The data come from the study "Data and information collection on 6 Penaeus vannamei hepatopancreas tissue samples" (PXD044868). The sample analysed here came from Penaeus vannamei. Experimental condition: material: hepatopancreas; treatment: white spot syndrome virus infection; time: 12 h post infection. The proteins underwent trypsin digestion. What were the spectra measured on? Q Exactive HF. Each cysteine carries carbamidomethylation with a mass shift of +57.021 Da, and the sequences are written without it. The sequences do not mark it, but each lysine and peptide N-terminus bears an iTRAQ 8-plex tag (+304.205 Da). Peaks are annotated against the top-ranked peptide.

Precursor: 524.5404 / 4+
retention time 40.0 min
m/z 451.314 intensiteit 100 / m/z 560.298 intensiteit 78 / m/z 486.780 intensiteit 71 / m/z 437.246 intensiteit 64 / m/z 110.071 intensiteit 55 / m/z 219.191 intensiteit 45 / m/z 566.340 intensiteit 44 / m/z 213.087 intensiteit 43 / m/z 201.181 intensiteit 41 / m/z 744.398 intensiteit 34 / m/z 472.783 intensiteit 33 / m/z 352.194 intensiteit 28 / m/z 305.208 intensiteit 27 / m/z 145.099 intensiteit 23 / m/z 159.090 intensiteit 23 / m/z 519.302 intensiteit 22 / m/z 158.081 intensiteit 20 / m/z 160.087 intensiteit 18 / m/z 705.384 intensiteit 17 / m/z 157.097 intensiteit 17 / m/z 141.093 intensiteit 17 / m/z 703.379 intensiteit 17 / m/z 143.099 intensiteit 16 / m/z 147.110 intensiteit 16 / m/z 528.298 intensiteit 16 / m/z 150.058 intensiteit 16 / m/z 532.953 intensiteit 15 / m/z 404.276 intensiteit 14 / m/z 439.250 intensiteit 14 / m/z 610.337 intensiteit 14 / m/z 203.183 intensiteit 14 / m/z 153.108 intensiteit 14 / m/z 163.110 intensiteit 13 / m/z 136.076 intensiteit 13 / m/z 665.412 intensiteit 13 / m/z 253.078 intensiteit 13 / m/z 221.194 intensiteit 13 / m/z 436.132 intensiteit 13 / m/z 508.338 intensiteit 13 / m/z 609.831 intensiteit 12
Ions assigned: y1 = 451.314, y2 = 566.340, y3 = 665.412, y5²⁺ = 439.250, b4 = 703.379, b4²⁺ = 352.194, b6²⁺ = 437.246, b7²⁺ = 486.780, b8²⁺ = 560.298, b9²⁺ = 609.831, int(GV) = 157.097, int(PD) = 213.087, immonium H = 110.071, b9²⁺+i = 610.337
Top hit: GFGHIGVM(+15.99)VPDVDK
Posterior probability: 99%
Mods: oxidation on M8 | Molecular formula: C80[13C]14H151N23[15N]2O26S | Mass error: -3.3 ppm | Intensity explained: 52% | Cleavages seen: 8 of 13 | Protein: Lactoylglutathione lyase (C7M84_005519, A0A423THJ4) | Protein positions: 226-239 | Organism: Penaeus vannamei